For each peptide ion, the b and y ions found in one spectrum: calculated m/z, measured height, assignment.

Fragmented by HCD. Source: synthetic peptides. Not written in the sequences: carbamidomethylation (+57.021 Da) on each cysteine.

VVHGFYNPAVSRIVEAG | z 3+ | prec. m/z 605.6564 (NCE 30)
147.076; 29 y2 | 199.144; 1 b2
276.119; 6 y3 | 336.203; 24 b3
375.187; 2 y4 | 393.224; 8 b4
409.203; 14 b7^2 | 457.730; 22 b8^2
493.248; 7 b9^2 | 499.785; 13 y10^2
540.293; 15 b5 | 542.782; 2 b10^2
644.373; 5 y6 | 664.349; 14 b12^2
703.356; 14 b6 | 720.891; 17 b13^2
731.405; 44 y7 | 770.425; 18 b14^2
817.399; 100 b7 | 830.473; 93 y8
834.946; 32 b15^2 | 901.510; 14 y9
985.489; 9 b9 | 998.563; 11 y10

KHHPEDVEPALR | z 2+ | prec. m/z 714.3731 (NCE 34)
175.119; 8 y1 | 266.161; 20 b2
403.220; 36 b3 | 456.293; 20 y4
513.267; 11 y9^2 | 581.796; 42 y10^2
585.336; 4 y5 | 650.326; 17 y11^2
684.404; 14 y6 | 744.342; 3 b6
799.431; 7 y7 | 928.473; 8 y8
1025.526; 100 y9 | 1162.585; 17 y10

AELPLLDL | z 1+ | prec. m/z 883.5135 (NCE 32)
132.102; 2 y1 | 201.087; 34 b2
247.129; 12 y2 | 314.171; 26 b3
360.213; 21 y3 | 411.224; 36 b4
473.297; 5 y4 | 524.308; 39 b5
570.350; 100 y5 | 637.392; 9 b6
683.434; 14 y6 | 752.419; 3 b7

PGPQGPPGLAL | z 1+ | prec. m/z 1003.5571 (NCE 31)
155.081; 7 b2 | 252.134; 3 b3
380.193; 18 b4 | 437.214; 11 b5
470.297; 6 y5 | 534.267; 19 b6
567.350; 100 y6 | 624.372; 22 y7
631.320; 4 b7 | 688.341; 9 b8
801.425; 28 b9 | 849.483; 31 y9
872.462; 22 b10 | 906.504; 13 y10

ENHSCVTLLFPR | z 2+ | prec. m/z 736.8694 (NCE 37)
175.119; 16 y1 | 272.172; 31 y2
381.152; 27 b3 | 419.240; 24 y3
468.184; 6 b4 | 532.324; 19 y4
615.327; 16 y10^2 | 628.214; 5 b5
645.408; 17 y5 | 672.348; 3 y11^2
727.283; 2 b6 | 746.456; 49 y6
828.331; 2 b7 | 845.524; 32 y7
941.415; 3 b8 | 1005.555; 62 y8
1054.499; 1 b9 | 1092.587; 100 y9
1229.646; 7 y10

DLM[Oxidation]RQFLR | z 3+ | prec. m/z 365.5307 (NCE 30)
175.119; 81 y1 | 229.118; 11 b2
288.203; 43 y2 | 360.219; 49 y5^2
433.737; 100 y6^2 | 435.271; 43 y3
490.279; 5 y7^2 | 563.330; 27 y4

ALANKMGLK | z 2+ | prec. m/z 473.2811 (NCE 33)
147.113; 16 y1 | 185.128; 36 b2
256.166; 3 b3 | 260.197; 3 y2
317.218; 12 y3 | 345.702; 5 y6^2
381.221; 16 y7^2 | 437.763; 19 y8^2
448.259; 22 y4 | 576.354; 13 y5
686.365; 4 b7 | 690.397; 31 y6
761.434; 100 y7 | 799.449; 1 b8
874.518; 5 y8